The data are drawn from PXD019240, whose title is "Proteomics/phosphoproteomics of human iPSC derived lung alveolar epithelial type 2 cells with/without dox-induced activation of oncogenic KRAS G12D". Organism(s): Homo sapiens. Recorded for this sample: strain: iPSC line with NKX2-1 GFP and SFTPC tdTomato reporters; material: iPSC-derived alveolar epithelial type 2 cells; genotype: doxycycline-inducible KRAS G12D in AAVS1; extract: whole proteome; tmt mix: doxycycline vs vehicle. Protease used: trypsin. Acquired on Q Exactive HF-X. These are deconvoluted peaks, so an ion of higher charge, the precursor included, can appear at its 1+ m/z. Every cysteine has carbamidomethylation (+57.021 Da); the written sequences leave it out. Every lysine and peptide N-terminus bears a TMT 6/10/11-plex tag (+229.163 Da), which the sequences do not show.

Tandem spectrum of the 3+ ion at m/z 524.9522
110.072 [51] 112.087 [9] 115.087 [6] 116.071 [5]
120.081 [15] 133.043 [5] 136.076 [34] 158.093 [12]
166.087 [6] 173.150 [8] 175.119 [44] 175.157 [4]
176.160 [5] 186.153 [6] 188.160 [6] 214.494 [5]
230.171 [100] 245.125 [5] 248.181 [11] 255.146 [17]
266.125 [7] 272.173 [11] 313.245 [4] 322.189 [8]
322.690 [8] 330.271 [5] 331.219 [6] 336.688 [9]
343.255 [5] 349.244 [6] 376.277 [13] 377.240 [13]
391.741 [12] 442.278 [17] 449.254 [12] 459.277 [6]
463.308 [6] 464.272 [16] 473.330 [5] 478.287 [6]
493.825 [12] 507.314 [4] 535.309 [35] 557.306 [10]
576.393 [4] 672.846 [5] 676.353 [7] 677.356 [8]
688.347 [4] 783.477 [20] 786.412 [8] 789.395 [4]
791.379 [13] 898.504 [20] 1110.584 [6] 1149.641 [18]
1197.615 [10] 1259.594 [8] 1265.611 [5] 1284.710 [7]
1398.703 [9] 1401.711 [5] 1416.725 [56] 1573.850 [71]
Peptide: FSPDDKYSR
ID confidence: 99%
Modified residues: only the fixed ones
Formula: C65[13C]8H111N15[15N]2O21
Calculated monoisotopic mass: 1571.8350 Da
Share of listed intensity explained: 34%
Protein match: H/ACA ribonucleoprotein complex subunit 3 (NOP10, Q9NPE3)
Position in protein: 35-43
Observed mass: 1571.835 Da
Peak annotations: 112.087 [Imm-R-NH3] | 120.081 [Imm-F] | 136.076 [Imm-Y] | 158.093 [y(1)-NH3] | 175.119 [y(1)] | 230.171 [tag ion] | 245.125 [y(2)-NH3] | 349.244 [a(1)] | 377.240 [b(1)] | 391.741 [y(4)²⁺] | 449.254 [y(5)²⁺] | 464.272 [b(2)] | 676.353 [b(4)] | 791.379 [b(5)]